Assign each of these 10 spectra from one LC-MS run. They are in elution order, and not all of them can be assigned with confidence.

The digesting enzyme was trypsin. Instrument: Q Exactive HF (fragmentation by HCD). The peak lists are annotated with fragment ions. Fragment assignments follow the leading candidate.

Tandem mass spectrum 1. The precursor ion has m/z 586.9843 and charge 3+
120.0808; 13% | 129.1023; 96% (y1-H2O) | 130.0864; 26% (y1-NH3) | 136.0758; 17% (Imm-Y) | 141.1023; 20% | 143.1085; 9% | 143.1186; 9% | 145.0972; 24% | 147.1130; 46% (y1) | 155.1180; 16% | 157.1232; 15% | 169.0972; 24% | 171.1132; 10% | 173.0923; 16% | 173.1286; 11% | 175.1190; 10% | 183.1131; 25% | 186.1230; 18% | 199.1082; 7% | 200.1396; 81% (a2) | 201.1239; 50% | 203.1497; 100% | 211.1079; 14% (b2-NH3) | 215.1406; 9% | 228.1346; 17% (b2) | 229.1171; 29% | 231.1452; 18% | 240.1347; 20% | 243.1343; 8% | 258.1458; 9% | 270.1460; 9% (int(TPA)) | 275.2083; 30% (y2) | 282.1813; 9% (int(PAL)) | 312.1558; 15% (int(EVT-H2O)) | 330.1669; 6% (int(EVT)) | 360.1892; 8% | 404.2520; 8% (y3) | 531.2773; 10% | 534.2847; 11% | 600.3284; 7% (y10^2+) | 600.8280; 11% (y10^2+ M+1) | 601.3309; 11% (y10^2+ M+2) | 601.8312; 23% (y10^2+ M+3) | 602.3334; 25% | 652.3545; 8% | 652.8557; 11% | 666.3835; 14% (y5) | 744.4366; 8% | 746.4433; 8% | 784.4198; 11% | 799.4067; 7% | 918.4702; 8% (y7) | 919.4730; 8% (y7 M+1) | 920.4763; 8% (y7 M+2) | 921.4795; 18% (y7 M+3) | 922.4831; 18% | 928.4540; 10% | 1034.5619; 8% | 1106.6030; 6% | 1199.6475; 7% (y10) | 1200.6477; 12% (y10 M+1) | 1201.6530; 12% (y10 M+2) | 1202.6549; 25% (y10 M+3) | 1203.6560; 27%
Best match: NIEVTPALHDYVEKK via the M+3 peak, almost certain
Formula: C79H126N20O25; Monoisotopic mass: 1754.9203 Da; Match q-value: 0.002

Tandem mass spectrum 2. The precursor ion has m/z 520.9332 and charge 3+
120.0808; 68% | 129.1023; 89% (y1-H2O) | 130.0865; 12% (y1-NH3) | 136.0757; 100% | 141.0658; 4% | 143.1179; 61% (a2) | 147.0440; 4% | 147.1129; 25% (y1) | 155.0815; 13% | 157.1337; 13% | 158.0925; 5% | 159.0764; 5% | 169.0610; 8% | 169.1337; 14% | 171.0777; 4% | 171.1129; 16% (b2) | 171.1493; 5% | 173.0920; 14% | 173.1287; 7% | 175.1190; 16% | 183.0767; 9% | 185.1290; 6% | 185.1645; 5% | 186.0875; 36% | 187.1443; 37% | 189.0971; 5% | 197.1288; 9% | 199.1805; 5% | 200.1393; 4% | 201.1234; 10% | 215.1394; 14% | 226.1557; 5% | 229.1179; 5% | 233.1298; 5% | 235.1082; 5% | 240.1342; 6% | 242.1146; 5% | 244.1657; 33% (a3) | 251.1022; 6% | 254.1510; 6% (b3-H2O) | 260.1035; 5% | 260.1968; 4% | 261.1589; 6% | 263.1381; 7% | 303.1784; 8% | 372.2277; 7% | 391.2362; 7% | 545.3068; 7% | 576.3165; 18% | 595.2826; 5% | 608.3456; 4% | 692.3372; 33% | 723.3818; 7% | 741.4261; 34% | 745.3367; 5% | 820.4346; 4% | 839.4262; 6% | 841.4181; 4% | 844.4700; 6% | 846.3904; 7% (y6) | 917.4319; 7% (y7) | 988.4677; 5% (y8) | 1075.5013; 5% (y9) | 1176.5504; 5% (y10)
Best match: GITITSAATTC(pam)HWK, more likely than not

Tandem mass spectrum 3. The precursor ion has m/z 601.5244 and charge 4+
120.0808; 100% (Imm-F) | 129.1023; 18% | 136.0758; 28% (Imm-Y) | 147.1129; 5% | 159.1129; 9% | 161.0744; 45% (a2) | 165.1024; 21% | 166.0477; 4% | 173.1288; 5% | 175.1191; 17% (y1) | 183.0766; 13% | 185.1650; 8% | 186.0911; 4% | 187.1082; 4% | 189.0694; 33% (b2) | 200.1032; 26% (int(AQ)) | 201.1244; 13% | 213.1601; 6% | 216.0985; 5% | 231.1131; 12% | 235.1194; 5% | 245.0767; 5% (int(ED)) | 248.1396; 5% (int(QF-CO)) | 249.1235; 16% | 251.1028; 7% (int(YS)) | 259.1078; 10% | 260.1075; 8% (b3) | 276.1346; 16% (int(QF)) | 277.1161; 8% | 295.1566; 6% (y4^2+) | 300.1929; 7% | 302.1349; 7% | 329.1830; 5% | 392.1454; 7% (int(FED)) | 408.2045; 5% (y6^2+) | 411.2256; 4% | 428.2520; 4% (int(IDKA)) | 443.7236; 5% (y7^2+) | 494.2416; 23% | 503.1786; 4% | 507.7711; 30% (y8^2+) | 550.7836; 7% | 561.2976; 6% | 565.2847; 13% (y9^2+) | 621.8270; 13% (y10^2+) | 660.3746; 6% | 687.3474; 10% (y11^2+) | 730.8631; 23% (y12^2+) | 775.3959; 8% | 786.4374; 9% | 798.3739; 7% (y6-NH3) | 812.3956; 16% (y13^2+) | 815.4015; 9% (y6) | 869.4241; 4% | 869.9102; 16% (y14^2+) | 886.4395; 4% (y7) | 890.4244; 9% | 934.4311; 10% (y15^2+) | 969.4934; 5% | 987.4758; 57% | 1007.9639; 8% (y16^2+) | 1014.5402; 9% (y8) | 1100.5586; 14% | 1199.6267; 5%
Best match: GMAQFEDYSMIDKAPEERER via the M+1 peak, almost certain
Formula: C101H156N28O36S2; Monoisotopic mass: 2401.0678 Da; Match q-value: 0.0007

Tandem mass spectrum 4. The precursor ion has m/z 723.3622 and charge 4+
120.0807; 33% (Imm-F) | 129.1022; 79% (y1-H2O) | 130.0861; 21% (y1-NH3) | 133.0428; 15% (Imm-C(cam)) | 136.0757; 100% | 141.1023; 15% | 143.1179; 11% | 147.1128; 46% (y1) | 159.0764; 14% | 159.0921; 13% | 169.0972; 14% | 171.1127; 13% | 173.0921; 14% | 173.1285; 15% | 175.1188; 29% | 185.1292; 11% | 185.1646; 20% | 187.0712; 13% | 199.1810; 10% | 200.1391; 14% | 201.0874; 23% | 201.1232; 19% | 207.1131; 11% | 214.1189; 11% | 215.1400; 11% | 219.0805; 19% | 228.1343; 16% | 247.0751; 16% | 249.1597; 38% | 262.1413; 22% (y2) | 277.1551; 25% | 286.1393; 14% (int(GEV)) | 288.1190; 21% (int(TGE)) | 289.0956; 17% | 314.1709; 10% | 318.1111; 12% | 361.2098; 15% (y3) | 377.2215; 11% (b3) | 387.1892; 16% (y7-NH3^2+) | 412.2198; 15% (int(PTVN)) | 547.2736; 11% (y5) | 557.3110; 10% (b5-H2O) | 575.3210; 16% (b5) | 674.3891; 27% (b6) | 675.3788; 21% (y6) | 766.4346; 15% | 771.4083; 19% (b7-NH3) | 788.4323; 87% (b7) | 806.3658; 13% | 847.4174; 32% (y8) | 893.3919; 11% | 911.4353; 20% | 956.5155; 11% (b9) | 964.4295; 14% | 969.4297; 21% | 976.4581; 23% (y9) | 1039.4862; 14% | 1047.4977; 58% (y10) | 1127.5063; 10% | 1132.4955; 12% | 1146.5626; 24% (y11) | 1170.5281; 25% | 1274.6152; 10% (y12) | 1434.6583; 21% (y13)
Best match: KTFPTVNPATGEVIC(cam)QVAEGDKADVDK via the M+1 peak, almost certain
Formula: C124H201N33O44S; Monoisotopic mass: 2888.4226 Da; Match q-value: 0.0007

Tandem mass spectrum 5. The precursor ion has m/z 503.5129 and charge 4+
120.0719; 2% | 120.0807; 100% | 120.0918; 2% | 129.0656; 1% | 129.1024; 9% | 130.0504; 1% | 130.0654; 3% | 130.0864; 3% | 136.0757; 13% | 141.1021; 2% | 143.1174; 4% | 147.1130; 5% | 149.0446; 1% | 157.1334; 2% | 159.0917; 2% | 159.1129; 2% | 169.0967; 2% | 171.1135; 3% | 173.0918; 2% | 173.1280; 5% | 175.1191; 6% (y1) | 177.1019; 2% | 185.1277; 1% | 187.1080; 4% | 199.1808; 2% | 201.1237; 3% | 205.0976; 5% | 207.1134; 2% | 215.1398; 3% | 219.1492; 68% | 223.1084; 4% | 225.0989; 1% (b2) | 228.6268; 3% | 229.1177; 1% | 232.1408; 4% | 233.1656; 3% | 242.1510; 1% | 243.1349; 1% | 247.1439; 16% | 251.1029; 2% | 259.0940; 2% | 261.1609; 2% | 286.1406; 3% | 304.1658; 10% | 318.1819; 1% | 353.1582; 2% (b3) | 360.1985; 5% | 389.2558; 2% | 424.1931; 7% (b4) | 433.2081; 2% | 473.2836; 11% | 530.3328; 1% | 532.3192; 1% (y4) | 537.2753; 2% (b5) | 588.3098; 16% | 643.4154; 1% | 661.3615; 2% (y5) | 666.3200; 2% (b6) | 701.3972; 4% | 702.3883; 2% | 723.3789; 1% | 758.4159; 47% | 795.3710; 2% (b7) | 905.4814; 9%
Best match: HSQAIEELAEQLEQTKR via the M+1 peak, highly likely
Formula: C84H140N26O31; Monoisotopic mass: 2009.0178 Da; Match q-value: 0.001

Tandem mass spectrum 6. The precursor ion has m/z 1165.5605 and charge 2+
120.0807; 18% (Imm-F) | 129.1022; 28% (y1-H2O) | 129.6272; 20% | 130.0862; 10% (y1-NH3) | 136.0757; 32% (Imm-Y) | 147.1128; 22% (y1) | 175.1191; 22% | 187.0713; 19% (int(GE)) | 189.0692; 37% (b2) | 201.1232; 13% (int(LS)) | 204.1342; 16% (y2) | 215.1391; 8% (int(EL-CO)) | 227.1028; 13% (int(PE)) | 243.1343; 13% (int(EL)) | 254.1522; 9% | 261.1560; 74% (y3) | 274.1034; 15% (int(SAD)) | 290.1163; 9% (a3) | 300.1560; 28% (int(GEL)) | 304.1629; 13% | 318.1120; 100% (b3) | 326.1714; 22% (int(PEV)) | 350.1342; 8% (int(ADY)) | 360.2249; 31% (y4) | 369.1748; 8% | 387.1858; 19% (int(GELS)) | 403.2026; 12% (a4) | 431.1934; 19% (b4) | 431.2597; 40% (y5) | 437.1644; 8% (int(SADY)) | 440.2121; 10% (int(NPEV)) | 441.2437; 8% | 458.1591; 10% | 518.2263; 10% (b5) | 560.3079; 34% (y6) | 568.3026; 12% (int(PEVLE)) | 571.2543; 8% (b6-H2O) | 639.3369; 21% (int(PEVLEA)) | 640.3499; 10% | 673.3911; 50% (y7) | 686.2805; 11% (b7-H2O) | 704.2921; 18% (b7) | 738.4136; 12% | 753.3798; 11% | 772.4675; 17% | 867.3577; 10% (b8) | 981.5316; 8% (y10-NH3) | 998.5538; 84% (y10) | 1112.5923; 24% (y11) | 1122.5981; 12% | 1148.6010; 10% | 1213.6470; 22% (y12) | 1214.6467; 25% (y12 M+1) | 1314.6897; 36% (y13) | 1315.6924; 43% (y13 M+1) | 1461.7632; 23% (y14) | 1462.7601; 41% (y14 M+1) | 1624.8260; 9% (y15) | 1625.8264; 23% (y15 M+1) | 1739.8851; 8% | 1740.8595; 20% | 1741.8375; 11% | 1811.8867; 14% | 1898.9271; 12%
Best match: MGELSADYFTTNPEVLEAVGGK via the M+2 peak, almost certain
Formula: C102H158N24O36S; Monoisotopic mass: 2327.0991 Da; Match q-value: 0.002

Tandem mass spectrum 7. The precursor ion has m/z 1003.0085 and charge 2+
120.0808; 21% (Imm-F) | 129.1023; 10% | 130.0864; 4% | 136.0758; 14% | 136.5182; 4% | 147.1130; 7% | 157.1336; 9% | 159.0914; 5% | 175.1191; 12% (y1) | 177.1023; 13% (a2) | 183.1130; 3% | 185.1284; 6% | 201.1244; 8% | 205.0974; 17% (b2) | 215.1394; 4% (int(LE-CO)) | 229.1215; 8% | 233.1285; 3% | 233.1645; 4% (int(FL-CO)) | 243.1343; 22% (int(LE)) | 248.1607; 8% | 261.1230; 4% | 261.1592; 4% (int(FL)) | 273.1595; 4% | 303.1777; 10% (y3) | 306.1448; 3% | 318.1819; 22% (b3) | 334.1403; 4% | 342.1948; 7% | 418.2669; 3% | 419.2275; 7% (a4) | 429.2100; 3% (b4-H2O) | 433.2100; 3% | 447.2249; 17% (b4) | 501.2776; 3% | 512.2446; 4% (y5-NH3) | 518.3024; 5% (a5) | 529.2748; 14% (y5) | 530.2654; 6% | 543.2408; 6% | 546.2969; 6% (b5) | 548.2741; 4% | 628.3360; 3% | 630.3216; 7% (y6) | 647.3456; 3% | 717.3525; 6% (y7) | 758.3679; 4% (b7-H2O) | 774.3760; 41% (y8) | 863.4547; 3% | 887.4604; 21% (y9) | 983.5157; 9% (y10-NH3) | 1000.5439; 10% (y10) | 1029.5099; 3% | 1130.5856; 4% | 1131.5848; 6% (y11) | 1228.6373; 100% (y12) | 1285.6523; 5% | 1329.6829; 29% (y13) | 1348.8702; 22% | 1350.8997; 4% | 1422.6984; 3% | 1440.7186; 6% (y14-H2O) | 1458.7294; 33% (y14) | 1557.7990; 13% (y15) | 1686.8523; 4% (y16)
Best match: GFLEVETPMLIGSTPEGAR via the M+1 peak, almost certain
Formula: C88H142N22O29S; Monoisotopic mass: 2003.0034 Da; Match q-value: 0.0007

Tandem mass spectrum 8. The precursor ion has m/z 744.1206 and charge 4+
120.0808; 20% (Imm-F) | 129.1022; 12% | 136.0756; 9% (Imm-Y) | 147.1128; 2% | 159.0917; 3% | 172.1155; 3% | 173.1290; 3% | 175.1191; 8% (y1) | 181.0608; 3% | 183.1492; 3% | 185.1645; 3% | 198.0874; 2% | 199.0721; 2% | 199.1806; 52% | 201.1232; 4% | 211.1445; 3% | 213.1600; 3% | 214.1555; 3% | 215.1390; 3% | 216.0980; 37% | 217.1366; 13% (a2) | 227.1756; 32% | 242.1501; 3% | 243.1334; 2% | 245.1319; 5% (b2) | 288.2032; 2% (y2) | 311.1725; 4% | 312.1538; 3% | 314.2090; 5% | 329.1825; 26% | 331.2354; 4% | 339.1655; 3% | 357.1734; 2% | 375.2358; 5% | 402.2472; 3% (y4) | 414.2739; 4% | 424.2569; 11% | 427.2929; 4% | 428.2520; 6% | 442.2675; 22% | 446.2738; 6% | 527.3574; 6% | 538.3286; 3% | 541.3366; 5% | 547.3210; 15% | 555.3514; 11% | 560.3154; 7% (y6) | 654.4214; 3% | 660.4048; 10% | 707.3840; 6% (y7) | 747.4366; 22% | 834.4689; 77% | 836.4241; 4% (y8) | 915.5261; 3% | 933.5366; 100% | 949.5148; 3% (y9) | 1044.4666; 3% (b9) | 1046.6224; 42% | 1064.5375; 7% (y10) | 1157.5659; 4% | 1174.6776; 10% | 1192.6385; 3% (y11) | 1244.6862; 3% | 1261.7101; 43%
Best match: MLENPDKTDLIEAFYKDLEFGTGGLR via the M+1 peak, highly likely
Formula: C133H206N32O43S; Monoisotopic mass: 2971.4637 Da; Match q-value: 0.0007

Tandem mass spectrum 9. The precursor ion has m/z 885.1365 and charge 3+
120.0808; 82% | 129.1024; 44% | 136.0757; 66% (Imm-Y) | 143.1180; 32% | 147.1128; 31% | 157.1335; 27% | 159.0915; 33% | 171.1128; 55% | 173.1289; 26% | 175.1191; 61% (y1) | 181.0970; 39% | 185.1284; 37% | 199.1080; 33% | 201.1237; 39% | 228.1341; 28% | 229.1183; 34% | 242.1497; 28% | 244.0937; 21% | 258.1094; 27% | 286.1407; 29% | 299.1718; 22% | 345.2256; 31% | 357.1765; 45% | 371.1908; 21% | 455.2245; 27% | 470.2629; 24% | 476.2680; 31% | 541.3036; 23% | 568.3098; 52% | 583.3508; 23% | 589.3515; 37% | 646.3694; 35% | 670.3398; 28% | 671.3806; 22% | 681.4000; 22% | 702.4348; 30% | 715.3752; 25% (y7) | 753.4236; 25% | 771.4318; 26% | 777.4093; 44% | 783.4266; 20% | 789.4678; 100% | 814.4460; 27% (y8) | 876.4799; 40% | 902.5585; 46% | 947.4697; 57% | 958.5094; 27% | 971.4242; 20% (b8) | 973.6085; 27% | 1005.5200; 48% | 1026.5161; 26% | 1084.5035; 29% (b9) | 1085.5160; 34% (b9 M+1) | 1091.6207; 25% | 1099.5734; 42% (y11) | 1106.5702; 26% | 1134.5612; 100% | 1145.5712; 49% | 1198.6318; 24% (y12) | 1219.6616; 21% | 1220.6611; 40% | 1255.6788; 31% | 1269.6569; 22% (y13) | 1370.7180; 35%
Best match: M(ox)EHPIPSYLIALAVGDIVSAEVGPR via the M+3 peak, highly likely
Formula: C119H192N30O36S; Monoisotopic mass: 2649.3836 Da; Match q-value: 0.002

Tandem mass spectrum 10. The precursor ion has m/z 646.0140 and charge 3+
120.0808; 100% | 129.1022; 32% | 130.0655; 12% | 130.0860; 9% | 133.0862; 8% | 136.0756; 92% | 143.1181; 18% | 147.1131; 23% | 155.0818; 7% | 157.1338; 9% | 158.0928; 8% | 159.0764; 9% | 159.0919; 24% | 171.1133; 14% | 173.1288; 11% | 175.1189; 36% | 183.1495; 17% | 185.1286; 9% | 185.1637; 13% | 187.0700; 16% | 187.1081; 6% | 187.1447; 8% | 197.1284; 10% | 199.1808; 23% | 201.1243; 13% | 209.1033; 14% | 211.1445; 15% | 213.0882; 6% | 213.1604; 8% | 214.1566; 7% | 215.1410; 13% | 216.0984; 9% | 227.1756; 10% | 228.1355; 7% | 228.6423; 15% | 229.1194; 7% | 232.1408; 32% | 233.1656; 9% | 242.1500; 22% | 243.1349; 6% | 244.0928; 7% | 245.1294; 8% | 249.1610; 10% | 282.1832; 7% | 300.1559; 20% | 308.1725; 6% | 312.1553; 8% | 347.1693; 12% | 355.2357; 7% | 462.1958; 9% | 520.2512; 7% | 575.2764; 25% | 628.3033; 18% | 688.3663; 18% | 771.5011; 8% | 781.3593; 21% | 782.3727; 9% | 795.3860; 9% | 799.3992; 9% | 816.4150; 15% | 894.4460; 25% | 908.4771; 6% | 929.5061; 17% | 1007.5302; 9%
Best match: not identified